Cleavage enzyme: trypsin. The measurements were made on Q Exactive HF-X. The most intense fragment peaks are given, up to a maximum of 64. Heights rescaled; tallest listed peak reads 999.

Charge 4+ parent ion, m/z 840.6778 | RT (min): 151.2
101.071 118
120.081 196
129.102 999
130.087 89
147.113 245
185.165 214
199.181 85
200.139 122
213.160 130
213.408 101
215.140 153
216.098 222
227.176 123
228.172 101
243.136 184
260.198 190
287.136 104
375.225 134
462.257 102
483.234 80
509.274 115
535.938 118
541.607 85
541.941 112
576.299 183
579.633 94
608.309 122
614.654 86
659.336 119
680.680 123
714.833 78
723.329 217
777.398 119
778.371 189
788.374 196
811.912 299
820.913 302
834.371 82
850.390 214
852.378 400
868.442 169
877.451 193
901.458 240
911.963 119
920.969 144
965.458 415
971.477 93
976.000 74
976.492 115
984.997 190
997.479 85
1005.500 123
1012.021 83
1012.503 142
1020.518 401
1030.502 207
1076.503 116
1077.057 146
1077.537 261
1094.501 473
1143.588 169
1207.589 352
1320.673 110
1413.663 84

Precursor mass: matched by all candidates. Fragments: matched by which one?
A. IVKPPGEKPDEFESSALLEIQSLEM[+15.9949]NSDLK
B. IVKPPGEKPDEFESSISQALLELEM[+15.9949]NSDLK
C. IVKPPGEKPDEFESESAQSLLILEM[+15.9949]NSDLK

B - IVKPPGEKPDEFESSISQALLELEM[+15.9949]NSDLK. Matched b and y fragment ions: 13 for A, 21 for B and 14 for C.

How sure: high
Matched peaks: imm. Q 101.07; imm. F 120.08; y1-H2O 129.10; y1-NH3 130.09; y1 147.11; a2 185.17; int LL-CO 199.18; b2 213.16; int LE-CO 215.14; int SQ 216.10; int LL 227.18; int VK 228.17; int LE 243.14; y2 260.20; int SQA 287.14; y3 375.23; y4 462.26; y8^2 483.23; int PPGEK 509.27; y5 576.30; y6-CH4SO 659.34; b19^3 680.68; y6 723.33; b14^2 777.40; y7-CH4SO 788.37; b15-H2O^2 811.91; b15^2 820.91; y7-H2O 834.37; y7 852.38; b16-H2O^2 868.44; b16^2 877.45; y8-CH4SO 901.46; b17-H2O^2 911.96; b17^2 920.97; y8 965.46; b18-H2O^2 976.00; b18-NH3^2 976.49; b18^2 985.00; b19^2 1020.52; y9-CH4SO 1030.50; y9-H2O 1076.50; b20^2 1077.06; y9 1094.50; y10-CH4SO 1143.59; y10 1207.59; y11 1320.67